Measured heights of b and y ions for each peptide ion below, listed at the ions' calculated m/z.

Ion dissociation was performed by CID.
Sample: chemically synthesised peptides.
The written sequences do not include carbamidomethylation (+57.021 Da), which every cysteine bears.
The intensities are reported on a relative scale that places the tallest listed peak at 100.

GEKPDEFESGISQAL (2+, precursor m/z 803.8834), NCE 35
315.1663 4 b3
331.1976 4 y3
402.1821 1 b7^2+
412.2191 1 b4
418.2296 20 y4
527.2460 12 b5
531.3137 3 y5
588.3351 6 y6
595.2722 4 b11^2+
638.7882 9 b12^2+
656.2886 25 b6
675.3672 29 y7
702.8175 17 b13^2+
710.8514 11 y13^2+
738.3361 95 b14^2+
775.3727 3 y14^2+
932.3996 48 b8
951.4782 18 y9
1019.4316 22 b9
1076.4531 9 b10
1080.5208 7 y10
1189.5371 100 b11
1276.5692 23 b12
1292.6005 41 y12
1404.6278 9 b13
1420.6954 2 y13
1475.6649 1 b14

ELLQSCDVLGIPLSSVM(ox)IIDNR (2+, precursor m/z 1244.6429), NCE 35
404.1888 2 y3
517.2729 3 y4
630.3569 3 y5
772.4293 1 y14^2+
777.3923 4 y6
846.3662 2 b7
876.4608 4 y7
879.4769 1 y16^2+
945.4346 8 b8
959.4922 1 y17^2+
963.4928 7 y8
1003.0083 2 y18^2+
1050.5248 10 y9
1058.5187 10 b9
1067.0376 4 y19^2+
1115.5402 12 b10
1123.5796 4 y20^2+
1163.6089 4 y10
1180.1216 7 y21^2+
1228.6241 36 b11
1260.6616 100 y11
1373.7457 8 y12
1430.7672 20 y13
1438.7610 2 b13
1543.8512 9 y14
1612.8251 1 b15
1642.9197 2 y15
1711.8936 1 b16
1757.9467 1 y16
1858.9290 1 b17

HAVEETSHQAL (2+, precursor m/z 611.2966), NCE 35
209.1033 12 b2
308.1717 4 b3
331.1976 3 y3
437.2143 8 b4
446.2014 6 b8^2+
468.2565 5 y4
510.2307 64 b9^2+
545.7493 100 b10^2+
555.2885 12 y5
566.2569 6 b5
656.3362 3 y6
667.3046 3 b6
754.3366 3 b7
785.3788 4 y7
891.3955 11 b8
914.4214 9 y8
1013.4898 18 y9
1084.5270 5 y10

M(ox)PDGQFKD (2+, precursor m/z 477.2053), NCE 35
245.0954 27 b2
262.1397 70 y2
360.1224 16 b3
403.6876 25 y7^2+
409.2082 82 y3
410.6866 59 b7^2+
537.2667 5 y4
545.2025 20 b5
594.2882 39 y5
692.2708 100 b6
709.3151 73 y6
806.3679 39 y7
820.3658 9 b7

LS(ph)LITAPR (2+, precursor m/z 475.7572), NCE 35
175.1190 1 y1
272.1717 26 y2
281.0897 9 b2
335.7159 4 y6^2+
343.2088 36 y3
394.1738 6 b3
419.2151 6 y7^2+
444.2565 100 y4
507.2578 25 b4
557.3406 33 y5
608.3055 4 b5
670.4246 19 y6
679.3426 3 b6
837.4230 5 y7

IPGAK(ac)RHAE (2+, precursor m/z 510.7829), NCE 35
211.1441 1 b2
219.0975 1 y2
356.1565 1 y3
401.7378 5 b7^2+
405.7145 13 y7^2+
437.2563 14 b8^2+
454.2408 100 y8^2+
665.4093 1 b6
682.3631 2 y5
802.4683 2 b7
810.4217 10 y7
873.5054 1 b8
907.4744 2 y8

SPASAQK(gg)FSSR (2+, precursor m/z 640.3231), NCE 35
185.0921 6 b2
256.1292 27 b3
262.1510 26 y2
343.1612 10 b4
349.1830 62 y3
369.6983 4 y5^2+
392.7010 2 b7^2+
414.1983 20 b5
433.7276 8 y6^2+
466.2352 6 b8^2+
469.2462 24 y7^2+
496.2514 100 y4
509.7513 4 b9^2+
512.7621 31 y8^2+
542.2569 25 b6
548.2807 90 y9^2+
553.2673 10 b10^2+
596.8071 61 y10^2+
738.3893 88 y5
784.3948 55 b7
866.4479 84 y6
931.4632 44 b8
937.4850 60 y7
1018.4952 30 b9
1024.5171 98 y8
1095.5542 33 y9
1105.5272 21 b10

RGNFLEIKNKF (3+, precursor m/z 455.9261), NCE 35
166.0863 14 y1
268.6632 5 y4^2+
294.1812 8 y2
325.2052 53 y5^2+
328.1728 16 b3
359.1876 5 b6^2+
389.7265 4 y6^2+
408.2242 17 y3
446.2686 13 y7^2+
475.2412 100 b4
479.7771 3 b8^2+
519.8027 8 y8^2+
536.3191 40 y4
576.8242 2 y9^2+
588.3253 40 b5
600.8460 58 b10^2+
605.3350 4 y10^2+
649.4032 31 y5
717.3679 74 b6
778.4457 33 y6
830.4519 16 b7
891.5298 1 y7
958.5469 11 b8
1072.5898 1 b9

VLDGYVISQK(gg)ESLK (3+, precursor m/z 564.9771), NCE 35
213.1598 5 b2
467.2536 3 y7^2+
476.2715 1 y4
523.7957 1 y8^2+
548.2715 1 b5
573.3299 1 y9^2+
647.3399 1 b6
654.8615 1 y10^2+
683.3723 4 y11^2+
718.4094 1 y5
740.8857 100 y12^2+
797.4278 7 y13^2+
933.5000 3 y7

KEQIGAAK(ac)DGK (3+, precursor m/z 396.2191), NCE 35
147.1128 5 y1
204.1343 19 y2
245.1370 11 y4^2+
250.1474 9 b4^2+
258.1448 8 b2
278.6581 67 b5^2+
280.6556 70 y5^2+
314.1767 66 b6^2+
316.1741 44 y6^2+
319.1612 43 y3
344.6848 67 y7^2+
349.6952 56 b7^2+
386.2034 26 b3
434.7480 38 b8^2+
465.2562 11 y9^2+
489.2668 95 y4
492.2614 21 b9^2+
499.2875 50 b4
520.7722 9 b10^2+
529.7775 8 y10^2+
556.3090 52 b5
560.3038 100 y5
627.3461 55 b6
631.3409 56 y6
688.3624 21 y7
698.3832 8 b7